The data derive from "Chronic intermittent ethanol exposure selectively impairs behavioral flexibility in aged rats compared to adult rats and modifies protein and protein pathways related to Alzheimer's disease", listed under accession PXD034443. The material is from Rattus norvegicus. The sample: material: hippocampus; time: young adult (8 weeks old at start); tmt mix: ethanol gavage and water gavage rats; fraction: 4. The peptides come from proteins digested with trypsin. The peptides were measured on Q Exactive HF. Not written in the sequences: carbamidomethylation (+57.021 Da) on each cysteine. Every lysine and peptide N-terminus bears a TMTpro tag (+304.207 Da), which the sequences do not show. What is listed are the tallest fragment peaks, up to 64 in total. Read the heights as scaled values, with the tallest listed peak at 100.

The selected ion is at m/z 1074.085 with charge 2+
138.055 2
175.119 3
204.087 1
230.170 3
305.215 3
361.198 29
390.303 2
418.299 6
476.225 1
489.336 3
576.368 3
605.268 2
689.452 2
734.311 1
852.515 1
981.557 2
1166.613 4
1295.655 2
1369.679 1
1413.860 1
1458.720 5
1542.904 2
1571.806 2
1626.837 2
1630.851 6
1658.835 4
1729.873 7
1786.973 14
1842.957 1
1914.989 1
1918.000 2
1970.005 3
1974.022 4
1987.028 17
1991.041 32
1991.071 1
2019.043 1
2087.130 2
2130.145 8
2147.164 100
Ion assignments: 175.119 = y1 +R; 361.198 = y2 +W; 476.225 = y3 +D; 605.268 = y4 +E; 734.311 = y5 +E; 1166.613 = y6 +K; 1295.655 = y7 +E; 1458.720 = y8 +Y; 1571.806 = y9 +I; 1658.835 = y10 +S; 1729.873 = y11 +A; 418.299 = b1 +L; 489.336 = b2 +A; 576.368 = b3 +S; 689.452 = b4 +I; 852.515 = b5 +Y; 981.557 = b6 +E; 1413.860 = b7 +K; 1542.904 = b8 +E; 1786.973 = b10 +ED; 390.303 = a1; 2147.164 = precursor; 305.215 = whole tag
Sequence: LASIYEKEEDWR
Estimated confidence: almost certain
PTMs: only the fixed ones
Calculated mass: 2146.1556 Da
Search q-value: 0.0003
Species: Rattus norvegicus
Precursor neutral mass: 2146.155 Da
Order not shown by the fragments: none